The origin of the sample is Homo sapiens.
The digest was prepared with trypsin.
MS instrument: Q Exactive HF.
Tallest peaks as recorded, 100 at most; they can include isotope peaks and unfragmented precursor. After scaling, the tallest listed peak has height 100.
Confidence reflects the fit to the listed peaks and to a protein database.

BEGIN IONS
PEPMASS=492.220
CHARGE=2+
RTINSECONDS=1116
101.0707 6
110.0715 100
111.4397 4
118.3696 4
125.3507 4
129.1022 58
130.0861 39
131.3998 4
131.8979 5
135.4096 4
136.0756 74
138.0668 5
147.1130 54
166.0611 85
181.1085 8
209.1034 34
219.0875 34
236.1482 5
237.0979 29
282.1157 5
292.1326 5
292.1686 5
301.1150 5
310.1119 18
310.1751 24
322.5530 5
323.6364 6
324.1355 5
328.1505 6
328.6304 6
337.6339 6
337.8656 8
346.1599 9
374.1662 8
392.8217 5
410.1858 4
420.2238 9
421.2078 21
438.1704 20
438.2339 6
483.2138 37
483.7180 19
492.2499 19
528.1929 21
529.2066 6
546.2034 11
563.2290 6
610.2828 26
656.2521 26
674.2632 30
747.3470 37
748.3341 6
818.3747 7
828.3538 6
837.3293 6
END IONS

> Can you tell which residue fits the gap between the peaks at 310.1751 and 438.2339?
The residue matching the gap of 128.0588 is glutamine (Q), residue mass 128.0586.

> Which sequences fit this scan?
(fo)-HAHGDQYK
Confidence: 90%

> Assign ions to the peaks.
imm H 110.0715, b1 166.0611, imm Y 136.0756, y1-H2O 129.1022, y1 147.1130, y1-NH3 130.0861, precursor-H2O 2+ 483.2138, y6 747.3470, b2-H2O 219.0875, a2 209.1034, b6 674.2632, b2 237.0979, b6-H2O 656.2521, y5 610.2828, y2 310.1751, y3-NH3 421.2078, b5-H2O 528.1929, int HGDQ 438.1704, precursor-H2O 2+ iso1 483.7180, int HGD 310.1119, b5 546.2034, y3-H2O 420.2238, a3 346.1599, y7 818.3747, y3 438.2339, imm Q 101.0707, b6 2+ 337.6339, b6-H2O 2+ 328.6304, b7 837.3293, a1 138.0668, int GDQ 301.1150

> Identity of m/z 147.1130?
m/z 147.1130 is identified as y1, representing the last residue (K), charge 1+.